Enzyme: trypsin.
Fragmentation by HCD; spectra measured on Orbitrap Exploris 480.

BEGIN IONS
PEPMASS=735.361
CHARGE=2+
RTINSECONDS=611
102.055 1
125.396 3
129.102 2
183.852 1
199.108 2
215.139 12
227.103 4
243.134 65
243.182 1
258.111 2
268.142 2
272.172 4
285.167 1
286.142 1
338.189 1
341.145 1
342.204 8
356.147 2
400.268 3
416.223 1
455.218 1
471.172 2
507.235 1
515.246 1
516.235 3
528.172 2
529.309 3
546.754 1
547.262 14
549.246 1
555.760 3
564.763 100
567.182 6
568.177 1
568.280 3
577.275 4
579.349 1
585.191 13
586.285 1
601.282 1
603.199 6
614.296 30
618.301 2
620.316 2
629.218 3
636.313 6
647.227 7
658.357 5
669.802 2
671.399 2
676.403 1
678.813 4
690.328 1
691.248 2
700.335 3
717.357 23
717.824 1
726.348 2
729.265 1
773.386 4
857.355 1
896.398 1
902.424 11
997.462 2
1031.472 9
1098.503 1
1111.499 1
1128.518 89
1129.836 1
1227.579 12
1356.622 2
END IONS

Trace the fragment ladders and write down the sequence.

The precursor is at m/z 735.361, its charge is 2+, and its neutral mass is 1468.707 Da.

With water plus a proton (19.018) as the starting point, the y ladder from the C-terminus reads:
y2 272.172: +253.154 = possibly P + R (order not shown)
y3 400.268: +128.096 = K
y4 529.309: +129.041 = E
y5 658.357: +129.048 = E
y6 773.386: +115.029 = D
y7 902.424: +129.038 = E
y8 1031.472: +129.048 = E
y9 1128.518: +97.046 = P
y10 1227.579: +99.061 = V
y11 1356.622: +129.043 = E
Interval from the last y ion to the full peptide (MH+): 113.09 = L/I

b ions in order from the N-terminus, measured from a proton (1.007):
b2 243.134: +242.127 = possibly E + L/I, or K + N (order not shown)
b3 342.204: +99.070 = V

These steps get as far as LEVPEEDEEK(253.154 Da), leaving the gaps open. L = Leu or Ile.

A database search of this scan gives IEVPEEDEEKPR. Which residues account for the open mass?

- PR: calculated 253.154, observed 253.154
Peptide mass: 1468.705 Da (calculated).

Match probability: 99%
What each peak is: imm(E) = 102.06 | int(PE-CO) = 199.11 | a2 = 215.14 | int(PE) = 227.10 | b2 = 243.13 | y2 = 272.17 | b3 = 342.20 | int(PEE) = 356.15 | y3 = 400.27 | int(EVPE) = 455.22 | int(PEED) = 471.17 | y8-H2O++ = 507.24 | y8++ = 516.24 | y4 = 529.31 | y9-H2O++ = 555.76 | y9++ = 564.76 | y10++ = 614.30 | y5 = 658.36 | y11-H2O++ = 669.80 | y11++ = 678.81 | prec-H2O++ = 726.35 | y6 = 773.39 | y7 = 902.42 | y8 = 1031.47 | y9-NH3 = 1111.50 | y9 = 1128.52 | y10 = 1227.58 | y11 = 1356.62